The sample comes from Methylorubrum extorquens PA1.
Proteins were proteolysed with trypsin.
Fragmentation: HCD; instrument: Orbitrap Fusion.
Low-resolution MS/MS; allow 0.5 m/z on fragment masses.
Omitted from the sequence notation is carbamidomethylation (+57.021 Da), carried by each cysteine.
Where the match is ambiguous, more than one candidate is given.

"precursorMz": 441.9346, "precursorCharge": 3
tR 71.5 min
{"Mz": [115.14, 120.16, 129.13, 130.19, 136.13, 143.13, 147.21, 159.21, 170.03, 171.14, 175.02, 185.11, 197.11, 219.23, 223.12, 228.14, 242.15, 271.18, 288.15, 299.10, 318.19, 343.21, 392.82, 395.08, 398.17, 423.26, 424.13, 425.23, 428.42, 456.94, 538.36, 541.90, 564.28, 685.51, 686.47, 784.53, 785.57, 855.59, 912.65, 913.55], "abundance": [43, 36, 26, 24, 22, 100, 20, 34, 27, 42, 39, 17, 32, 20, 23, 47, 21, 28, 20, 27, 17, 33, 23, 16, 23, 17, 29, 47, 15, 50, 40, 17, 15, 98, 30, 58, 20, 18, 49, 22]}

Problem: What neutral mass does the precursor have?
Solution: A neutral mass of 1322.782 Da follows from (m/z − 1.00728) × 3.

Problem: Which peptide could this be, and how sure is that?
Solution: AAVGLGAVFLHLR
Estimated confidence: 0.99
Alternatives: none

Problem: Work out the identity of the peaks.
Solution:
  175.02 y1
  288.15 y2
  425.23 y3
  538.36 y4
  685.51 y5
  784.53 y6
  392.82 y6^2
  855.59 y7
  428.42 y7^2
  912.65 y8
  456.94 y8^2
  541.90 y10^2
  143.13 b2
  242.15 b3
  299.10 b4
  115.14 a2
  120.16 imm. F
  686.47 y5 M+1
  785.57 y6 M+1
  913.55 y8 M+1